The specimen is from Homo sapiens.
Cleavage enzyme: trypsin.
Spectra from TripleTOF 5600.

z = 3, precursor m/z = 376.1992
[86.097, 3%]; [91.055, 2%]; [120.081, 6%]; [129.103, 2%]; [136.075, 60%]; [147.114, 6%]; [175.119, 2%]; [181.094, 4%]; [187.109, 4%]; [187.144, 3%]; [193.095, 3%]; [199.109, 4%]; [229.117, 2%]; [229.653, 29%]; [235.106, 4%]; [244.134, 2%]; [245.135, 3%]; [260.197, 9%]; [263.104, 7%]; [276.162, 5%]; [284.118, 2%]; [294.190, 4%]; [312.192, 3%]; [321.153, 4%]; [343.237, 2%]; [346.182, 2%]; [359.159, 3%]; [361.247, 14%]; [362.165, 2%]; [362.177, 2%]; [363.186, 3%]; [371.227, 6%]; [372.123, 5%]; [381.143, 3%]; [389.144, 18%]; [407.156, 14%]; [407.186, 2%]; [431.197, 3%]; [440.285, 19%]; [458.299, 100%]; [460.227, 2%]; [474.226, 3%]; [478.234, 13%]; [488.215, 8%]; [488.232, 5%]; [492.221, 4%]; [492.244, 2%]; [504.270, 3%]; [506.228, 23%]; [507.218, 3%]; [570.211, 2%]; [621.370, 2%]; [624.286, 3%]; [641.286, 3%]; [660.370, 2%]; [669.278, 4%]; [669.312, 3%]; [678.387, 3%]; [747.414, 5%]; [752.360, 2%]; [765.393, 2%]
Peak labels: 147.114 (y1) | 260.197 (y2) | 361.247 (y3) | 458.299 (y4) | 229.653 (y4++) | 621.370 (y5) | 678.387 (y6) | 263.104 (b2) | 362.177 (b3) | 506.228 (b5) | 129.103 (y1-H2O) | 343.237 (y3-H2O) | 440.285 (y4-H2O) | 660.370 (y6-H2O) | 747.414 (y7-H2O) | 431.197 (b4-H2O) | 488.215 (b5-H2O) | 235.106 (a2) | 478.234 (a5) | 187.109 (int. VS) | 199.109 (int. PT) | 312.192 (int. PTI) | 359.159 (int. DVSG) | 86.097 (imm L/I) | 120.081 (imm F) | 136.075 (imm Y)
Top hit: FDVSGYPTIK
How sure: weak
Could also be: FDVSGYPTLK [weak]
I/L variants: identical fragment masses.